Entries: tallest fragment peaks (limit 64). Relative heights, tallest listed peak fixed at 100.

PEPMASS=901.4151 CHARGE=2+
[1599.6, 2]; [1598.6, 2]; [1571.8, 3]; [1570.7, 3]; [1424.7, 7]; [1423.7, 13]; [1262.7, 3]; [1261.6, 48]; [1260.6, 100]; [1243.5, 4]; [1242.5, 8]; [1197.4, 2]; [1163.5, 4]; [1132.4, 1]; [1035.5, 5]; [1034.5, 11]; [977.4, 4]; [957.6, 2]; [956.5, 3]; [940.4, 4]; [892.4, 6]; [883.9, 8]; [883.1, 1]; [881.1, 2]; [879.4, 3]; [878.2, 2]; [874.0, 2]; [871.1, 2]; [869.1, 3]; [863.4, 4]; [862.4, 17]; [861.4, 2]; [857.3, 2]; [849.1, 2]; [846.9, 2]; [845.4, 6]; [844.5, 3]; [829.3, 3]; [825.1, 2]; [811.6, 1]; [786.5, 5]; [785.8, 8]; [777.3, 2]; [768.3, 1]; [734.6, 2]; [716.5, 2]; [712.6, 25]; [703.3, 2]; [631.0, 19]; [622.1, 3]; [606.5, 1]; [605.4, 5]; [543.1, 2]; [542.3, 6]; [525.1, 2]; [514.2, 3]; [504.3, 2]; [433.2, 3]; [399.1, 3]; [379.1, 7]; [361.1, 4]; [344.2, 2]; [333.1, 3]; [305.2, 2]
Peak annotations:
ion	m/z
y12	1260.6
y12 isotope	1261.6
y13++	712.6
y12++	631.0
y8	862.4
y13	1423.7
y10	1034.5
y12-H2O	1242.5
y14++	785.8
y13 isotope	1424.7
b3	379.1
precursor-H2O++	892.4
b4	542.3
y8-NH3	845.4
y10 isotope	1035.5
y6	605.4
y9	977.4
y11	1163.5
y8 isotope	863.4
b3-H2O	361.1
b8	940.4
a4	514.2
y8-H2O	844.5
y4	433.2
y15++	829.3
y5	504.3
b4 isotope	543.1
y13-H2O++	703.3
y3	305.2
b10	1197.4
y6 isotope	606.5
b6	768.3
Assignment: [Carbamidomethyl]-SSFYPEGDQETAKTGK, probability 85%
PTMs: carbamidomethylation on the N-terminus; Elemental formula: C77H116N20O30; Calculated mass: 1800.8166 Da; Precursor error: -0.5 ppm; Explained intensity: 81%; Backbone bonds with an ion: 12 of 15; Protein: Bcl-2-associated transcription factor 1 (Bclaf1, Q8K019); Protein positions: 318-333; Species: Mus musculus; Neutral mass: 1800.816 Da

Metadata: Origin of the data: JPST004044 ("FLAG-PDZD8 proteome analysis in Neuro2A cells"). The sample was obtained from Mus musculus. The sample: strain: Neuro2A; material: cells; extract: FLAG immunoprecipitate. enzyme=trypsin. Source instrument: LTQ Orbitrap. Fragment m/z values are accurate only to about 0.5.